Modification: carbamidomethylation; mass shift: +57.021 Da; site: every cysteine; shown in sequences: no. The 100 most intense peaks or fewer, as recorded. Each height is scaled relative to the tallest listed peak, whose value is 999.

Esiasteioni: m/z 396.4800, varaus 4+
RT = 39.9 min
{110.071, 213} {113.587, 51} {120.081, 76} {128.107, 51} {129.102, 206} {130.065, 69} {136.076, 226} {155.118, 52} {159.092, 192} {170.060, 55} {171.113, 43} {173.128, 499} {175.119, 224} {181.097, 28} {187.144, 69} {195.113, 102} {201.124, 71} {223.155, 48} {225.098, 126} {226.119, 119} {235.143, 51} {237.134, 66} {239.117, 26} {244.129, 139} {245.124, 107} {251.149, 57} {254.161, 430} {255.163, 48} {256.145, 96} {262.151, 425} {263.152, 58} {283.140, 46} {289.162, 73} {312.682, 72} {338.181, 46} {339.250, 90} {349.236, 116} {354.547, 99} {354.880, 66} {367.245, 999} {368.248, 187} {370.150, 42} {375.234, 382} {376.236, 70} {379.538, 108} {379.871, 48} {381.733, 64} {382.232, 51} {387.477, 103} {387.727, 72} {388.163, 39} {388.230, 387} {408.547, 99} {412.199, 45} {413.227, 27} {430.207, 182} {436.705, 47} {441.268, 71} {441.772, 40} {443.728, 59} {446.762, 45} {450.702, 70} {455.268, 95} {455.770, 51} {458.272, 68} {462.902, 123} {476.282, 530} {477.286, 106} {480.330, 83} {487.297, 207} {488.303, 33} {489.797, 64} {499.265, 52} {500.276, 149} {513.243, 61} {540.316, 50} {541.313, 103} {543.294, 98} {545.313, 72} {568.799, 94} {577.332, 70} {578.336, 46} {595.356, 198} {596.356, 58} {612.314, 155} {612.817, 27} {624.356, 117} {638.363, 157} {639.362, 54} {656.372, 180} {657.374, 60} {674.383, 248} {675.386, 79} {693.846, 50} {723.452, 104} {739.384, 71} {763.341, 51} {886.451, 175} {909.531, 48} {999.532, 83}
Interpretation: RPLLDKWPTTLSR (secure, 99%)
Elemental formula: C72H119N21O19 | Mass error: -5.2 ppm | Bonds covered: 11 of 12 | Protein: Progranulin (GRN, P28799) | Taxon: Homo sapiens | Observed mass: 1581.891 Da | Stretches of unproven order: R1-P2
Identified fragments: 175.119 y1+ +R, 262.151 y2+ +S, 375.234 y3+ +L, 476.282 y4+ +T, 577.332 y5+ +T, 674.383 y6+ +P, 254.161 b2+ +RP, 367.245 b3+ +L, 480.330 b4+ +L, 595.356 b5+ +D, 723.452 b6+ +K, 909.531 b7+ +W, 455.268 b7++, 245.124 y2-NH3+, 458.272 y4-H2O+, 656.372 y6-H2O+, 543.294 y9-H2O++, 237.134 b2-NH3+, 349.236 b3-H2O+, 545.313 b9-H2O++, 339.250 a3+, 173.128 internal LS-CO, 201.124 internal LS, 244.129 internal DK, 430.207 internal DKW, 159.092 imm W, 255.163 b2+ isotope, 263.152 y2+ isotope, 368.248 b3+ isotope, 376.236 y3+ isotope, 455.770 b7++ isotope, 477.286 y4+ isotope, 578.336 y5+ isotope, 596.356 b5+ isotope, 657.374 y6-H2O+ isotope, 675.386 y6+ isotope

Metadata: Sample: Homo sapiens. The fragmentation method was HCD.